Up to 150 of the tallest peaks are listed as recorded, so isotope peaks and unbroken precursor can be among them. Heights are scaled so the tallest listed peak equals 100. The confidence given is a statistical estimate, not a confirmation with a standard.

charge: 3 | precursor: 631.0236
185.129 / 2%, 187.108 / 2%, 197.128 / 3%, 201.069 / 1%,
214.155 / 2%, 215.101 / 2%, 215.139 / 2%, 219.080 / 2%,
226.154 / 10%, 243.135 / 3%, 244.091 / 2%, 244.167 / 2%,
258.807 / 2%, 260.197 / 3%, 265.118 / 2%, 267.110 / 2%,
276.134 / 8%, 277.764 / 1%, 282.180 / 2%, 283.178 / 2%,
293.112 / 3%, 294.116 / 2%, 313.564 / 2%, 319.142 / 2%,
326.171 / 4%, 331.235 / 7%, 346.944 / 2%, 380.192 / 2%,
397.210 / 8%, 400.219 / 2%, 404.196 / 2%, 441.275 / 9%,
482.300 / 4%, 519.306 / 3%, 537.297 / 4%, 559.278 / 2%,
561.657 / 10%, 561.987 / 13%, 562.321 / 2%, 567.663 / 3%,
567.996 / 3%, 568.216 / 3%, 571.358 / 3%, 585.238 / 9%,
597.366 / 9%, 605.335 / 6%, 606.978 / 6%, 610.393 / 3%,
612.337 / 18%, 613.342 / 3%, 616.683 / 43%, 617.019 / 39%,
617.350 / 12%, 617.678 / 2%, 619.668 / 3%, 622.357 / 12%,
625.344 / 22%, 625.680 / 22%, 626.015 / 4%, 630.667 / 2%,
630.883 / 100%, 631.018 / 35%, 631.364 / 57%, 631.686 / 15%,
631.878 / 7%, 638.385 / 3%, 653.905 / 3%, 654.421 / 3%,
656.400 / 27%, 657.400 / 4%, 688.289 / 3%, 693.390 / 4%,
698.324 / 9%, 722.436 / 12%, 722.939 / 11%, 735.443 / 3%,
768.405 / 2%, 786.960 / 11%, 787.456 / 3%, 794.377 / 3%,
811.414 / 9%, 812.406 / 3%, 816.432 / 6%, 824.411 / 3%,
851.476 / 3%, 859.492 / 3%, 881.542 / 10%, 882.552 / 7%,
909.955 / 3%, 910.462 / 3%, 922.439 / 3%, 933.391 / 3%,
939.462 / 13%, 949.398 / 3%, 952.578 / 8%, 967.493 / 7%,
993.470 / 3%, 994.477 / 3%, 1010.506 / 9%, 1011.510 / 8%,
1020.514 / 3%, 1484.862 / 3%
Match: (+43.01)-FQEHIIQAPKPVEAIK, confident
Modified residues: carbamylation on the N-terminus
Theoretical neutral mass: 1890.0363 Da
Precursor mass error: +6.7 ppm
Matched intensity: 43%
Organism: Homo sapiens
Precursor neutral mass: 1890.049 Da
Residues whose order the peaks leave open: P9-K10, P11-E13, I15-K16
Peak assignments:
260.197,y2
331.235,y3
656.400,y6
881.542,y8
441.275,y8++
952.578,y9
597.366,y11++
653.905,y12++
722.436,y13++
786.960,y14++
567.663,y15+++
319.142,b2
585.238,b4
698.324,b5
811.414,b6
939.462,b7
1010.506,b8
816.432,b14++
638.385,y6-H2O
568.216,b4-NH3
794.377,b6-NH3
397.210,b6-H2O++
922.439,b7-NH3
993.470,b8-NH3
625.344,prec-NH3+++
631.018,prec+++
185.129,internal AI
197.128,internal PV
226.154,internal PK
267.110,internal EH
326.171,internal PVE
380.192,internal EHI
622.357,internal PKPVEA
567.996,y15+++ M+1
625.680,prec-NH3+++ M+1
626.015,prec-NH3+++ M+2
657.400,y6 M+1
722.939,y13++ M+1
787.456,y14++ M+1
882.552,y8 M+1
994.477,b8-NH3 M+1
1011.510,b8 M+1

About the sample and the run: Origin (species): Homo sapiens. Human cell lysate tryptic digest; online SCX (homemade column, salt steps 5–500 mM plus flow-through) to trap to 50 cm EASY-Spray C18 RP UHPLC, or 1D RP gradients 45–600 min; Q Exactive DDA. The proteins were cleaved with trypsin. The fragments were produced by HCD.